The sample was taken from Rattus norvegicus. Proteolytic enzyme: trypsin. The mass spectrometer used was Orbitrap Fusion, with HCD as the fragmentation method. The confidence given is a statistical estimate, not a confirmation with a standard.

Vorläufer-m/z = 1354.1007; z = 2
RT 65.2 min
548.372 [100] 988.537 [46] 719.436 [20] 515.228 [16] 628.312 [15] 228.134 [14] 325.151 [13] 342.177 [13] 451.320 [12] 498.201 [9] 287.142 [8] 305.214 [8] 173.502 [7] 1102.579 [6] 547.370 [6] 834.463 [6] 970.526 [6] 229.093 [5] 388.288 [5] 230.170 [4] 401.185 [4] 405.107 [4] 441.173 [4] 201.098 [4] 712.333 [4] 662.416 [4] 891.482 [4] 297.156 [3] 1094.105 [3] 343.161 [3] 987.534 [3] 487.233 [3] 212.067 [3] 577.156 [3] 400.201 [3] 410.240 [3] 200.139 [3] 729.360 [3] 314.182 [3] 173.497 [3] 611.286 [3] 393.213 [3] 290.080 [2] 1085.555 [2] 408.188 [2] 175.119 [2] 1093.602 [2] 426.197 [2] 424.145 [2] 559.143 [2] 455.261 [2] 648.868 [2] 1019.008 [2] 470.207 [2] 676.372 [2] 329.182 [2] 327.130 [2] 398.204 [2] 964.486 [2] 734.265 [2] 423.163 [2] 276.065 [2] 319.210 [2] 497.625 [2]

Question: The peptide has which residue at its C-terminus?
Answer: Lysine [K].

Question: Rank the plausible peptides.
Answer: [Acetyl]-MLNNLTDC[Carbamidomethyl]EDGDGGANPGDGNPK[TMTpro] [almost certain]

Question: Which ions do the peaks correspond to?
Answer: y1+ 451.320, y2+ 548.372, y3+ 662.416, y4+ 719.436, y5+ 834.463, y6+ 891.482, y7+ 988.537, y8+ 1102.579, b2+ 287.142, b3+ 401.185, b4+ 515.228, b5+ 628.312, b6+ 729.360, y7-H2O+ 970.526, y8-NH3+ 1085.555, b4-NH3+ 498.201, b5-NH3+ 611.286, b6-NH3+ 712.333, a4+ 487.233, internal LN-CO 200.139, internal NN-CO 201.098, internal LN 228.134, internal NN 229.093, internal DC[Carbamidomethyl] 276.065, internal C[Carbamidomethyl]E 290.080, internal PGDG 327.130, internal NLT 329.182, internal LNN 342.177, internal DC[Carbamidomethyl]E 405.107, internal PGDGN 441.173, internal LNNL 455.261, intact tag 305.214

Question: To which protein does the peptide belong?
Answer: Isoform 2 of Solute carrier family 12 member 5 (Slc12a5, Q63633-2), residues 1 to 23 (other genes whose proteins hold it: 3).